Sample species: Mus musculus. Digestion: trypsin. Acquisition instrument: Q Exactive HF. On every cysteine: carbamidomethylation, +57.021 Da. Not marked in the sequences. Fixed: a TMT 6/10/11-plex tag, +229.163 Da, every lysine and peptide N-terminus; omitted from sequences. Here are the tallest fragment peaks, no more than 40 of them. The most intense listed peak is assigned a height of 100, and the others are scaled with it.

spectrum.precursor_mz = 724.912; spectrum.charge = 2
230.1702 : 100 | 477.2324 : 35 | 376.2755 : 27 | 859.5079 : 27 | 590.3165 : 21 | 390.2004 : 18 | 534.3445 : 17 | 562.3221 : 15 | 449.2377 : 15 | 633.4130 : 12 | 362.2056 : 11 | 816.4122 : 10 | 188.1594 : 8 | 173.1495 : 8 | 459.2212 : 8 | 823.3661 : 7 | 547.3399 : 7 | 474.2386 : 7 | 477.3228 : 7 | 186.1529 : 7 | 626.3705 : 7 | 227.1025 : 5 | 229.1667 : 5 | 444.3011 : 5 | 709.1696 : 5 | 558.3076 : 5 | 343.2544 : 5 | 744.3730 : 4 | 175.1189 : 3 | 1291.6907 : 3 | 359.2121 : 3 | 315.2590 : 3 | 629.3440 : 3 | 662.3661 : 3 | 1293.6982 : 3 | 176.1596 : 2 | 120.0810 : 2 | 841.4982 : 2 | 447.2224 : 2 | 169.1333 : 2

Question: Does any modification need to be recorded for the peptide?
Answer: No modifications to list.

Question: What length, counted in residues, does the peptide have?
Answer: Number of residues: 9.

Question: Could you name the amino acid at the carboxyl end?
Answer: That is lysine (K).

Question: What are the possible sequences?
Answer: {"CSLPEVGTK": 0.99}

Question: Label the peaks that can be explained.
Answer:
* 227.1025 = internal-PE
* 230.1702 = tag ion
* 362.2056 = a1
* 376.2755 = y1
* 390.2004 = b1
* 449.2377 = a2
* 459.2212 = b2-H2O
* 477.2324 = b2
* 477.3228 = y2
* 534.3445 = y3
* 562.3221 = a3
* 590.3165 = b3
* 633.4130 = y4
* 816.4122 = b5
* 841.4982 = y6-H2O
* 859.5079 = y6

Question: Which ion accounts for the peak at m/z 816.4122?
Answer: The m/z 816.4122 peak is b5, meaning the first 5 residues (CSLPE), charge 1+.

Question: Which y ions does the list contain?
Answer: y1, y2, y3, y4 and y6.

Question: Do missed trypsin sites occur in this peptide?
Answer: No site was missed.